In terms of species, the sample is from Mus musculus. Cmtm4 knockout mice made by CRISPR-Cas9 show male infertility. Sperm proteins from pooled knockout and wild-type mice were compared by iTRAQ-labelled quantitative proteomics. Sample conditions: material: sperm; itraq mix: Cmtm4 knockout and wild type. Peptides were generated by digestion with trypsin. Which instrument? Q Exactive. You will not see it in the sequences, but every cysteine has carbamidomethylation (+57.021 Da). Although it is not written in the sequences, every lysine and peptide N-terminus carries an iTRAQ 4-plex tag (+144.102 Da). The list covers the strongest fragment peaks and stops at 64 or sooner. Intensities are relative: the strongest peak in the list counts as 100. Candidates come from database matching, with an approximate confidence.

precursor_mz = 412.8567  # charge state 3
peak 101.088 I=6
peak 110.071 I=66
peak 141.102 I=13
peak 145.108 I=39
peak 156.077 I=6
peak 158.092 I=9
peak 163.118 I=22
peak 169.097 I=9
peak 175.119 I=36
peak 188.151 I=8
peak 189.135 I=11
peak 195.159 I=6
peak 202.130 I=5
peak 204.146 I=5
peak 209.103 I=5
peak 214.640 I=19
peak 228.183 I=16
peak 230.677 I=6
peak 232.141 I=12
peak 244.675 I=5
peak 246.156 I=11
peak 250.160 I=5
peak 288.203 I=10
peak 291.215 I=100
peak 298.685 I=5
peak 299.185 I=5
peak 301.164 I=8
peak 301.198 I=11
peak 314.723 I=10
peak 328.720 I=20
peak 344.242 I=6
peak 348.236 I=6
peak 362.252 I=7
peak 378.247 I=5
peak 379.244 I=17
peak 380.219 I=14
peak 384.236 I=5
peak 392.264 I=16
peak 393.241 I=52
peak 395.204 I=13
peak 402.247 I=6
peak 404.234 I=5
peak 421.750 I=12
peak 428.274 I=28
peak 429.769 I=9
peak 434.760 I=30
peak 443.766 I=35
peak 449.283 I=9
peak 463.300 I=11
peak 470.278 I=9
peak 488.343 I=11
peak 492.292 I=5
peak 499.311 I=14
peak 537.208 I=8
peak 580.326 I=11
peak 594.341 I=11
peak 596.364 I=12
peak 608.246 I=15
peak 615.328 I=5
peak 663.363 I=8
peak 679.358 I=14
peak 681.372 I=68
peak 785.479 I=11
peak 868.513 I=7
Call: SYPHACSDR 99%
Elemental formula: C48[13C]3H77N16[15N]O17S
Mass error: +0.6 ppm
Share of listed intensity explained: 21%
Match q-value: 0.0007
Organism: Mus musculus
Residues whose order the peaks leave open: P3-H4, C6-D8
Annotation:
  110.07 imm H
  145.11 intact tag
  158.09 y1-NH3
  175.12 y1
  204.15 a1
  232.14 b1
  395.20 b2
  537.21 y4
  608.25 y5